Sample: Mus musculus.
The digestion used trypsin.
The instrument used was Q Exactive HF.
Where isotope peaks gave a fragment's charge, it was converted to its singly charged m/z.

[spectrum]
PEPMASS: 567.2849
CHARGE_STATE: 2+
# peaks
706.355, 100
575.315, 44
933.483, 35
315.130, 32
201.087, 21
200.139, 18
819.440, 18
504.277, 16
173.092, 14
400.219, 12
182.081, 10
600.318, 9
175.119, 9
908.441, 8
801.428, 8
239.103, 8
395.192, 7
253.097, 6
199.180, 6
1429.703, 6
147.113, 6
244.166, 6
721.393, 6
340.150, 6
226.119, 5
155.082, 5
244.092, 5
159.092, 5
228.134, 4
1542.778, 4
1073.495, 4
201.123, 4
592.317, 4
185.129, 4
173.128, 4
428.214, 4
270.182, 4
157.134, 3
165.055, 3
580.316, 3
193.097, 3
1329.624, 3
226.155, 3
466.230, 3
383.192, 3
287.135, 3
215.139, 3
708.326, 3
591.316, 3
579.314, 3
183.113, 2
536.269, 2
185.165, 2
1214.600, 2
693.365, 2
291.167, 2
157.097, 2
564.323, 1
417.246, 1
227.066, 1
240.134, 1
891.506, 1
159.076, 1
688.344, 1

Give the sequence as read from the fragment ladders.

The uncharged mass of the precursor at m/z 567.2849 (2+) is 1132.555 Da.

With water plus a proton (19.018) as the starting point, the y ladder from the C-terminus reads:
y1 175.119: +156.101 = R
y3 417.246: +242.127 = a mass that would fit E + L/I, or K + N
y4 504.277: +87.031 = S
y5 575.315: +71.038 = A
y6 706.355: +131.040 = M
y7 819.440: +113.085 = L/I
y8 933.483: +114.043 = N
MH+ minus the last y ion: 200.08 = a mass that would fit A + E, or C + P

For the b series, read from the N-terminus and start from a proton (1.007):
b2 201.087: +200.080 = a mass that would fit A + E, or C + P
b3 315.130: +114.043 = N
b4 428.214: +113.084 = L/I

These steps get as far as [200.080]NLMAS[242.127]R, leaving the gaps open. Each L may be isoleucine.

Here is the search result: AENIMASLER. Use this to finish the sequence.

200.080: AE, 200.080 by calculation
242.127: LE, 242.127 by calculation
The peptide's calculated mass is 1132.555 Da.

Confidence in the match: very high
Marked peaks:
mz,ion
159.08,AS internal
173.09,a2
173.13,SL-CO internal
175.12,y1
183.11,SL-H2O internal
200.14,NI-CO internal
201.09,b2
201.12,SL internal
228.13,NI internal
244.09,EN internal
287.14,a3
315.13,b3
400.22,y3-NH3
417.25,y3
428.21,b4
504.28,y4
575.32,y5
688.34,y6-H2O
706.36,y6
801.43,y7-H2O
819.44,y7
933.48,y8